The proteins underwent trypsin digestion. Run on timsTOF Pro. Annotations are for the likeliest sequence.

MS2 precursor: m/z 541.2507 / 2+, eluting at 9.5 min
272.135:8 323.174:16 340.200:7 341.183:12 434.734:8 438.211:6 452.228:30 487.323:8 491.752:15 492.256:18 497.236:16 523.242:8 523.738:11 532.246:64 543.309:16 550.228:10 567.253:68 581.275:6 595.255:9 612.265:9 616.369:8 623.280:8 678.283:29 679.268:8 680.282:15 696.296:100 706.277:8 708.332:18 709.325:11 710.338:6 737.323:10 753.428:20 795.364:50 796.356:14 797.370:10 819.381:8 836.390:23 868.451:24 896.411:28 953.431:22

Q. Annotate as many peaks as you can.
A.
m/z 272.135: y2-NH3
m/z 452.228: y3
m/z 497.236: b5-H2O
m/z 532.246: parent-H2O++
m/z 550.228: y4-NH3
m/z 567.253: y4
m/z 612.265: b6-H2O
m/z 678.283: y5-H2O
m/z 679.268: y5-NH3
m/z 696.296: y5
m/z 795.364: y6
m/z 896.411: y7
m/z 953.431: y8

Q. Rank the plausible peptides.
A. QGTVEDYNR
Confidence: 99%

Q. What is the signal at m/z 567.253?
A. m/z 567.253, ion y4, the last 4 residues (DYNR), charge 1+.

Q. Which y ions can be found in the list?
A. y3, y4, y5, y6, y7 and y8.

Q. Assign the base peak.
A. What appears at m/z 696.296 is y5, namely the last 5 residues (EDYNR), charge 1+.